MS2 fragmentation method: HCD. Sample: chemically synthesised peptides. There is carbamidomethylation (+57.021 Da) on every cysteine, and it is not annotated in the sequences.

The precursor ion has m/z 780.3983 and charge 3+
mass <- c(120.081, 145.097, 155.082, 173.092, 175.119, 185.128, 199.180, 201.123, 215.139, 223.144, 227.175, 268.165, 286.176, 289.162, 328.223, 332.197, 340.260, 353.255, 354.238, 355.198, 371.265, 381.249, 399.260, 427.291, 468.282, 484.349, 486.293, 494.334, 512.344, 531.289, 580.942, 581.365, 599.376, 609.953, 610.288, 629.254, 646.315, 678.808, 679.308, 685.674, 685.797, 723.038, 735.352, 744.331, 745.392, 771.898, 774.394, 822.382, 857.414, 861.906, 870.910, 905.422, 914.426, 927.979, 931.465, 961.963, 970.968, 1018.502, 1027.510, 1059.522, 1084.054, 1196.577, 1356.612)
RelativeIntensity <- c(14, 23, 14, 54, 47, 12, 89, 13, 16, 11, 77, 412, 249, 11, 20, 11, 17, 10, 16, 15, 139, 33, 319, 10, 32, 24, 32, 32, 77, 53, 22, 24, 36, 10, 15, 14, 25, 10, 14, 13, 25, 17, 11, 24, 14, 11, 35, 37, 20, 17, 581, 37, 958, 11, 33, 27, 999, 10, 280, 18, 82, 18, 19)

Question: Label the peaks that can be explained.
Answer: y1 +R 175.119, y2 +N 289.162, y4 +EI 531.289, y5 +D 646.315, y7 +WV 931.465, y8 +Q 1059.522, y9 +H 1196.577, y10 +C 1356.612, y10++ 678.808, y11++ +I 735.352, y13++ +SS 822.382, y14++ +P 870.910, y15++ +S 914.426, y16++ +I 970.968, y17++ +I 1027.510, y18++ +L 1084.054, y18+++ 723.038, b2 +AT 173.092, b3 +L 286.176, b4 +I 399.260, b5 +I 512.344, b6 +S 599.376, y14-H2O++ 861.906, y15-H2O++ 905.422, y16-H2O++ 961.963, y17-H2O++ 1018.502, b2-H2O 155.082, b3-H2O 268.165, b4-H2O 381.249, b5-H2O 494.334, b6-H2O 581.365, a2 145.097, a4 371.265, a5 484.349, precursor-H2O+++ 774.394, internal-LI-CO 199.180, internal-IS 201.123, internal-TL 215.139, internal-LI 227.175, internal-TLI 328.223, internal-LII 340.260, internal-LIIS 427.291, y10++ 13C 679.308

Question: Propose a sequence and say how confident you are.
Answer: ATLIISPSSICHQWVDEINR (confident)